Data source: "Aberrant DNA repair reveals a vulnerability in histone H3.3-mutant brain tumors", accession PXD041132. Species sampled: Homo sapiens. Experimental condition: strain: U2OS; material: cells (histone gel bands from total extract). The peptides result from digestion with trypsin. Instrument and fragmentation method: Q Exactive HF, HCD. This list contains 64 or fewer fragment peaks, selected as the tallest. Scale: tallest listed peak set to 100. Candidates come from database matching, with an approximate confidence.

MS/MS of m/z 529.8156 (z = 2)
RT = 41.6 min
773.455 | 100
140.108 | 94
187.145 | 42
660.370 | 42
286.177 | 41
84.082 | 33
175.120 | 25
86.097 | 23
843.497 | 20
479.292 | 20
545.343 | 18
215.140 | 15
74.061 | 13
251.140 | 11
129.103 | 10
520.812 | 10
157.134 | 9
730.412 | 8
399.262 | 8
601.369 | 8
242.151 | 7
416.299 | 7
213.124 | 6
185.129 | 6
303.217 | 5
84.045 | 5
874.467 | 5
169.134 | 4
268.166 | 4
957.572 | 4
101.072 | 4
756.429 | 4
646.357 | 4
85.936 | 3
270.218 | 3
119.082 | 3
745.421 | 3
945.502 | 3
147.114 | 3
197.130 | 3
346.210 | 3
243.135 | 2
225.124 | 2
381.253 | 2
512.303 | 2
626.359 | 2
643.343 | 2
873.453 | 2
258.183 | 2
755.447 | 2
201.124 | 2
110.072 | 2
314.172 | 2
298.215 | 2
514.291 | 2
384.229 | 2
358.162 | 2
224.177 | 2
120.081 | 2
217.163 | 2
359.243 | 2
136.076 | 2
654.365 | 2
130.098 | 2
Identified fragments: y1 at 175.120 | y2 at 303.217 | y3 at 416.299 | y4 at 545.343 | y5 at 660.370 | y6 at 773.455 | y7 at 957.572 | y7 2+ at 479.292 | b2 at 286.177 | b3 at 399.262 | b4 at 514.291 | y5-NH3 at 643.343 | y6-H2O at 755.447 | y6-NH3 at 756.429 | b2-H2O at 268.166 | b3-H2O at 381.253 | a1 at 74.061 | a2 at 258.183 | precursor-H2O 2+ at 520.812 | int EL-CO at 215.140 | int EL-H2O at 225.124 | int EL at 243.135 | int K(prop)L-CO at 270.218 | int K(prop)L at 298.215 | int LDE at 358.162 | immonium E-H2O at 84.045 | immonium K-NH3 at 84.082 | immonium L/I at 86.097
Candidate: TK(prop)LDELKR (very likely, 90%)
PTMs: propionylation on K2
Formula: C46H83N13O15
Precursor mass error: +3.3 ppm
Measured neutral mass: 1057.617 Da